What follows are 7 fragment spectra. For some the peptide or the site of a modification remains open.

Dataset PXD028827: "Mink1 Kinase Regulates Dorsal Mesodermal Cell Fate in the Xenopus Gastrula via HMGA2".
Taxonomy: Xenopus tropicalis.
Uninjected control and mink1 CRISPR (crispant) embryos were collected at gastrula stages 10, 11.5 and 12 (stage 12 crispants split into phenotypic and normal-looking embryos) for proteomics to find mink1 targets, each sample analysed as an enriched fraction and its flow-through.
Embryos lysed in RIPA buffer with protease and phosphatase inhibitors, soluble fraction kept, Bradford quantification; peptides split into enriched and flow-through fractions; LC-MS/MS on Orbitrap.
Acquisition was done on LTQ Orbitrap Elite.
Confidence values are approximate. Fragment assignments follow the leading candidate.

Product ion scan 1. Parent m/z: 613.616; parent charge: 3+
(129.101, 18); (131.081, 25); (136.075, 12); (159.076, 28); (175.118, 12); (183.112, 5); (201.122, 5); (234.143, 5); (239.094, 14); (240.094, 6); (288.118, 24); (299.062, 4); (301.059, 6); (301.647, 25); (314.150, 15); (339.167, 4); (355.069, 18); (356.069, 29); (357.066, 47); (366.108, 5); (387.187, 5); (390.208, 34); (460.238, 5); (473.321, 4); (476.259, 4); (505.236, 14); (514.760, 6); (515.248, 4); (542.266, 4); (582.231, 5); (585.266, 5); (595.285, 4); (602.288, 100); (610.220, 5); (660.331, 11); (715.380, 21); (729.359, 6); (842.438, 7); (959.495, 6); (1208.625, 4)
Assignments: y(1) +R = 175.118 | y(3) +TN = 390.208 | y(4) +D = 505.236 | y(5) +P = 602.288 | y(5)++ = 301.647 | y(6) +L = 715.380 | y(8) +PF = 959.495 | b(2) +SA = 159.076 | b(3) +E = 288.118 | b(4) +V = 387.187 | b(5) +Q = 515.248 | y(5)-NH3 = 585.266 | y(9)-H3PO4++ = 514.760 | a(2) = 131.081 | int. PTS(ph) = 366.108 | int. PTS(ph)PF = 610.220
Possible identities: {"SAEVQPTS(ph)PFLPDTNR": "98%"}
Modified residues: phosphorylation on S8 | Monoisotopic mass: 1837.8248 Da | Order taken from the database: S1-A2, P6-S8, P9-F10, T14-N15

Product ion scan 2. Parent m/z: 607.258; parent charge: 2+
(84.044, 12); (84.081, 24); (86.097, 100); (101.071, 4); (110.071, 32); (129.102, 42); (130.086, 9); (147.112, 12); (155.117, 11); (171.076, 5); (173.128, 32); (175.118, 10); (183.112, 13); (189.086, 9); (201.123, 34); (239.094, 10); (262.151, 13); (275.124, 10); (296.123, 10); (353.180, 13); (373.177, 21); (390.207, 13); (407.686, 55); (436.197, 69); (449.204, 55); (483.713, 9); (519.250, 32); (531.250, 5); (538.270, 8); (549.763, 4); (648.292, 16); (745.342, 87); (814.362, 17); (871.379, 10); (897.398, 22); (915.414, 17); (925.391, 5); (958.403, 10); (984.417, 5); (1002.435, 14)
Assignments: y(1) +R = 175.118 | y(2) +S = 262.151 | y(3) +Q = 390.207 | y(4) +E = 519.250 | y(5) +E = 648.292 | y(6) +P = 745.342 | y(6)++ = 373.177 | b(2) +IS = 201.123 | y(7)-H3PO4 = 814.362 | y(7)-H3PO4++ = 407.686 | y(8)-H3PO4 = 915.414 | b(2)-H2O = 183.112 | a(2) = 173.128 | int. ST-H2O = 171.076 | int. ST = 189.086 | Imm-E-H2O = 84.044 | Imm-L/I = 86.097 | Imm-Q = 101.071
Possible identities: {"ISTS(ph)PEEQSR": "98%"}
Modified residues: phosphorylation on S4 | Monoisotopic mass: 1212.5024 Da | Order taken from the database: I1-S2, T3-S4

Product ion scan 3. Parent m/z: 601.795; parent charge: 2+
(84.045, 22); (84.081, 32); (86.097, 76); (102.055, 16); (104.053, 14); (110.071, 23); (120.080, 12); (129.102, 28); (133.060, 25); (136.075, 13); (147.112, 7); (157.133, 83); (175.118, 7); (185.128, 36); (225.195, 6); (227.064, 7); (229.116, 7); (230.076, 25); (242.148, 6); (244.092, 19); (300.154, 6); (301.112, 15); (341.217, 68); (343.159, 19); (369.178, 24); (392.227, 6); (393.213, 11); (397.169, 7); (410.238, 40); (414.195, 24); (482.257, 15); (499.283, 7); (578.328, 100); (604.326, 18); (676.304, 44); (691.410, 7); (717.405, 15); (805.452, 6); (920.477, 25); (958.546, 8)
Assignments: y(1) +K = 147.112 | y(3) +PP = 341.217 | y(6) +PAS(ph) = 676.304 | b(2) +AL = 185.128 | b(3) +D = 300.154 | b(4) +N = 414.195 | y(1)-H2O = 129.102 | y(4)-H3PO4 = 410.238 | y(6)-H3PO4 = 578.328 | y(7)-H3PO4 = 691.410 | y(8)-H3PO4 = 805.452 | y(9)-H3PO4 = 920.477 | b(4)-NH3 = 397.169 | a(2) = 157.133 | int. LD = 229.116 | int. DN = 230.076 | int. LDN = 343.159 | Imm-K-NH3 = 84.081 | Imm-L/I = 86.097
Possible identities: {"ALDNLPAS(ph)PPK": "99%"}
Modified residues: phosphorylation on S8 | Monoisotopic mass: 1201.5744 Da | Order taken from the database: A1-L2, P6-S8

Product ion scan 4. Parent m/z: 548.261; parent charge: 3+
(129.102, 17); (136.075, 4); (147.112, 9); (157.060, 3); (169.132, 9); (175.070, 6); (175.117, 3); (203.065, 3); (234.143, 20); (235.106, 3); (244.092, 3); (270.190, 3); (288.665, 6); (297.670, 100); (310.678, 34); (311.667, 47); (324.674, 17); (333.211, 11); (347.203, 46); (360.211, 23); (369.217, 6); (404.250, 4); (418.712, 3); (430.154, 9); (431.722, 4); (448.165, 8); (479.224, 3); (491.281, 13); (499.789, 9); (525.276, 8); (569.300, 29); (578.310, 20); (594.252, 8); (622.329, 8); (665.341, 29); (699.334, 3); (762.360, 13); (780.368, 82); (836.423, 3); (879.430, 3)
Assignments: y(1) +K = 147.112 | y(2) +S = 234.143 | y(3) +V = 333.211 | y(4) +A = 404.250 | y(5) +S = 491.281 | y(6) +S = 578.310 | y(7) +S = 665.341 | y(8) +D = 780.368 | y(9) +V = 879.430 | b(2) +LR = 270.190 | y(1)-H2O = 129.102 | y(8)-H2O = 762.360 | b(5)-H3PO4 = 569.300 | int. SS-H2O = 157.060 | int. SS = 175.070 | int. DS = 203.065
Possible identities: {"LRETS(ph)PVDSSSAVSK": "85%", "LRET(ph)SPVDSSSAVSK": "15%"}
Localization is not certain.
Modified residues: phosphorylation on S5 | Monoisotopic mass: 1641.7611 Da | Order taken from the database: L1-R2, E3-P6

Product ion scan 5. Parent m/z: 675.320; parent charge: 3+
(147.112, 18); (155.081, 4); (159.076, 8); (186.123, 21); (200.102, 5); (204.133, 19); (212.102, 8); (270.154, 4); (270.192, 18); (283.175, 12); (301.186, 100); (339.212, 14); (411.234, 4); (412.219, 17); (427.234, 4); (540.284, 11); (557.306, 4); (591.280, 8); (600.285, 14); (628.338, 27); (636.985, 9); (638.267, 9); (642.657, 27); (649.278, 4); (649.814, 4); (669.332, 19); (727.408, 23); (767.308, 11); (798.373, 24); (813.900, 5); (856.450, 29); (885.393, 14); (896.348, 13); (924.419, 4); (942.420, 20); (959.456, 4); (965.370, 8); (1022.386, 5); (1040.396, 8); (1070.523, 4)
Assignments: y(1) +K = 147.112 | y(2) +G = 204.133 | y(3) +P = 301.186 | y(5) +QQ = 557.306 | y(6) +A = 628.338 | y(7) +V = 727.408 | y(8) +E = 856.450 | b(2) +RL = 270.192 | b(5) +S(ph)SN = 638.267 | b(6) +E = 767.308 | b(7) +E = 896.348 | b(9) +SG = 1040.396 | b(11)++ +KE = 649.278 | y(2)-H2O = 186.123 | y(3)-H2O = 283.175 | y(4)-H2O = 411.234 | y(4)-NH3 = 412.219 | b(3)-H3PO4 = 339.212 | b(5)-H3PO4 = 540.284 | b(8)-H3PO4 = 885.393 | b(8)-H2O = 965.370 | b(9)-H3PO4 = 942.420 | b(9)-H2O = 1022.386 | b(10)-H3PO4 = 1070.523 | b(11)-H3PO4++ = 600.285 | b(12)-H3PO4++ = 649.814 | p-H3PO4+++ = 642.657 | int. PG = 155.081 | int. AQ = 200.102 | int. VAQQ = 427.234
Possible identities: {"RLS(ph)SNEESGKEVAQQPGK": "80%", "RLSS(ph)NEESGKEVAQQPGK": "15%"}
Localization is not certain.

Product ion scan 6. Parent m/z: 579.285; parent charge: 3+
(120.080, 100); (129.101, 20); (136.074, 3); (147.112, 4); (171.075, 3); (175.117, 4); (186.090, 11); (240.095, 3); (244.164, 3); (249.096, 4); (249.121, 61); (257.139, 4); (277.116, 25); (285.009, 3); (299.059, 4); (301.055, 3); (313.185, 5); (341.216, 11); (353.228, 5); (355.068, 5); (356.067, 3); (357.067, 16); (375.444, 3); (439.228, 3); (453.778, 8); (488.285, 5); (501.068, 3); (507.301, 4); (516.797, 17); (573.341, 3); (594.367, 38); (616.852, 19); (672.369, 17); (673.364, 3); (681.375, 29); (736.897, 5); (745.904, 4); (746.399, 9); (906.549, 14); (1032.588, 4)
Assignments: y(1) +K = 147.112 | y(2) +P = 244.164 | y(3) +P = 341.216 | y(5) +PR = 594.367 | y(8) +PSK = 906.549 | y(8)++ = 453.778 | b(2) +FE = 277.116 | y(1)-H2O = 129.101 | y(9)-H3PO4++ = 488.285 | y(10)-H3PO4 = 1032.588 | y(10)-H3PO4++ = 516.797 | y(11)-H3PO4++ = 573.341 | y(12)-H3PO4++ = 616.852 | y(13)-H3PO4++ = 681.375 | y(14)-H3PO4++ = 745.904 | a(2) = 249.121 | int. PSK = 313.185 | Imm-F = 120.080
Possible identities: {"FEESLGS(ph)PSKPRPPK": "99%"}
Modified residues: phosphorylation on S7 | Monoisotopic mass: 1734.8342 Da | Order taken from the database: F1-E2, E3-S7, P8-K10, P11-R12

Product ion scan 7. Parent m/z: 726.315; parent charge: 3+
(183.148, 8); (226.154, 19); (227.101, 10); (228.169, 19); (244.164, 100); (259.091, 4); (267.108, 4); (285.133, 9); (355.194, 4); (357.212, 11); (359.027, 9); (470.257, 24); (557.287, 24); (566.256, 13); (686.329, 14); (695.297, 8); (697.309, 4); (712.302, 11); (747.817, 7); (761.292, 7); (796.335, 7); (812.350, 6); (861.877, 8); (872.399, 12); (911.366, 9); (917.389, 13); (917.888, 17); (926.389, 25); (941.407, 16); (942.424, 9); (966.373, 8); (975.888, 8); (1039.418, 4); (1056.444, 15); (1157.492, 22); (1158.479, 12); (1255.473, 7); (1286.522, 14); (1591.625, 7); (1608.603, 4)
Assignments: y(2) +PK = 244.164 | y(4) +PE = 470.257 | y(5) +S = 557.287 | y(6) +E = 686.329 | y(8) +GE = 872.399 | y(9) +S(ph) = 1039.418 | y(11) +TD = 1255.473 | y(13)++ +HE = 761.292 | b(2) +VK = 228.169 | b(3) +E = 357.212 | y(2)-H2O = 226.154 | y(3)-H2O = 355.194 | y(9)-H3PO4 = 941.407 | y(10)-H3PO4 = 1056.444 | y(11)-H3PO4 = 1157.492 | y(12)-H3PO4 = 1286.522 | y(13)-H3PO4++ = 712.302 | y(14)-H3PO4++ = 747.817 | y(16)-H3PO4++ = 861.877 | y(17)-H3PO4++ = 926.389 | y(17)-H2O++ = 966.373 | b(13)-H3PO4++ = 697.309 | int. PE = 227.101 | int. EE = 259.091 | int. HE = 267.108 | y(9)-H3PO4 13C = 942.424 | y(11)-H3PO4 13C = 1158.479
Possible identities: {"VKEEVAHETDS(ph)GEESPEPK": "95%"}
Modified residues: phosphorylation on S11 | Monoisotopic mass: 2175.9209 Da | Order taken from the database: V1-K2, E4-A6, H7-E8, T9-D10, G12-E13, P16-E17, P18-K19